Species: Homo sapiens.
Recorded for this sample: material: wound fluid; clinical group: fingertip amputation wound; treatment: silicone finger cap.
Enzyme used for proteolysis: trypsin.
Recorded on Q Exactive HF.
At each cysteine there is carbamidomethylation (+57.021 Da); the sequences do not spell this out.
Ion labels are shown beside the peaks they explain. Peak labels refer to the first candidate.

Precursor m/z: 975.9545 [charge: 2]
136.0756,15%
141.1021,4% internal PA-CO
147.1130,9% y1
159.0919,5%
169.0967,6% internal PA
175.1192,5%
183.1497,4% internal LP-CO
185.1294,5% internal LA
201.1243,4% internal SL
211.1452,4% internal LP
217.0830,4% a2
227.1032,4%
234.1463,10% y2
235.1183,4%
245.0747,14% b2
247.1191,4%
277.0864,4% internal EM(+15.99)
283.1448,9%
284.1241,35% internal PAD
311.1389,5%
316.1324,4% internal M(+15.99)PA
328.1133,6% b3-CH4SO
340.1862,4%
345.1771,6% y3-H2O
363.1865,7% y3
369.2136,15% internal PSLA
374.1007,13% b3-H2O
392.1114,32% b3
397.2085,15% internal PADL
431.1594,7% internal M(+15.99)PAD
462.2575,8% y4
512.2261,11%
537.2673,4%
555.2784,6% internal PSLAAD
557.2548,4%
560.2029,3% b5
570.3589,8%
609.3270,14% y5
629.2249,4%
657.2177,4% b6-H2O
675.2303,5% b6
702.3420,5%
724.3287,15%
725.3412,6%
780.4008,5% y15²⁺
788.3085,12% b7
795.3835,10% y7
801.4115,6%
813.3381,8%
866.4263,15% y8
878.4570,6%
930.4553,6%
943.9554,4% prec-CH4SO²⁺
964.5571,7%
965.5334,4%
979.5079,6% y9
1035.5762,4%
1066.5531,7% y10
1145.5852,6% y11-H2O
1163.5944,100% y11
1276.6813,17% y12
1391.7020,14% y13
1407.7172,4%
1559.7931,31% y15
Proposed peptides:
#1 DEM(+15.99)PADLPSLAADFVESK - 0.99
Modified residues: oxidation on M3
Precursor mass error: +0.8 ppm
Species: Homo sapiens
Precursor neutral mass: 1949.894 Da